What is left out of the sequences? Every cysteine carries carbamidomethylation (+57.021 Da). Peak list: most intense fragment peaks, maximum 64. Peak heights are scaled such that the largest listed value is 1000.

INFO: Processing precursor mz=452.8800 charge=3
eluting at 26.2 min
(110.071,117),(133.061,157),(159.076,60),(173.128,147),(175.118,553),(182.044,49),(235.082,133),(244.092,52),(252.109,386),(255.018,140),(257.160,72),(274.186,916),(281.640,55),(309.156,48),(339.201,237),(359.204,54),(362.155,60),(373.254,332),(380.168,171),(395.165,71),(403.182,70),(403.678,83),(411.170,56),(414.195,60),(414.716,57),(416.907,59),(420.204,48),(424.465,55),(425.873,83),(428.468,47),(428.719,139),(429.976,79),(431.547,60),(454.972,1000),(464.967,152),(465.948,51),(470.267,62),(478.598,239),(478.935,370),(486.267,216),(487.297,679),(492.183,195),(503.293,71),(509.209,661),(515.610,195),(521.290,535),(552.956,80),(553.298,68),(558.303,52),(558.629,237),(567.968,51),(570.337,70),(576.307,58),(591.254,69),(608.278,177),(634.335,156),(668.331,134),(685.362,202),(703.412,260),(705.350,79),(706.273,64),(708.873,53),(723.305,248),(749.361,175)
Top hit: NHQEVDM(+15.99)NVVR
ID confidence: near certain, 99%
Modifications: oxidation on M7; Theoretical neutral mass: 1355.6252 Da; Mass error: -5.2 ppm; Intensity explained: 50%; From protein: Transcription factor RelB (RELB, Q01201); Species: Homo sapiens; Residues the ladder does not order: N1-H2
Peak labels: 274.186 (y2), 487.297 (y4), 509.209 (b4), 175.118 (y1), 252.109 (b2), 373.254 (y3), 723.305 (b6), 685.362 (y6-CH4SO), 492.183 (b4-NH3), 608.278 (b5), 749.361 (y6), 380.168 (b3), 634.335 (y5), 235.082 (b2-NH3), 110.071 (immonium H), 257.160 (y2-NH3), 395.165 (int HQE), 570.337 (y5-CH4SO), 591.254 (b5-NH3), 706.273 (b6-NH3), 470.267 (y4-NH3), 362.155 (b6 2+), 431.547 (precursor-CH4SO 3+), 309.156 (y5-NH3 2+)

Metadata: The biological source of the sample is Homo sapiens. The proteins were cleaved with trypsin. Fragmentation mode: HCD.